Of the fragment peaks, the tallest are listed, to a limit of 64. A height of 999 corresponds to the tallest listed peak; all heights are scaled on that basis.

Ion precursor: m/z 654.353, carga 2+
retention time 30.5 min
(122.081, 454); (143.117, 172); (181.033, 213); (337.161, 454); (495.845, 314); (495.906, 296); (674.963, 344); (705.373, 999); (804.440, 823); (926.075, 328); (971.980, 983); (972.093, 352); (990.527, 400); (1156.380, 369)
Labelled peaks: y(7) (705.373) | y(8) +V (804.440) | y(9) +W (990.527) | a(2) (143.117)
Leading candidate: AVFWVDSGVISK - 90%
Molecular formula: C62H94N14O17 | From protein: Tetratricopeptide repeat protein 21A/21B C-terminal ARM domain-containing protein (SS50377_16177, V6LH63) | Position in protein: 926-937 | Species: Spironucleus salmonicida | Neutral mass: 1306.691 Da | Residues the ladder does not order: A1-F3, D6-K12

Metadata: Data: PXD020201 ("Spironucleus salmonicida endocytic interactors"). The sample derives from Spironucleus salmonicida. The study looks at the endocytic system of Giardia lamblia and related metamonads, including clathrin heavy chain (CHC) and light chain across lineages. For Spironucleus salmonicida, HA-tagged CHC interactors were identified by native (non-cross-linked) co-immunoprecipitation, with co-IPs from non-transgenic wild-type parasites as controls. Conditions of this sample: extract: native anti-HA co-immunoprecipitation eluate. Proteolytic enzyme: trypsin. Instrument: Orbitrap Fusion Lumos.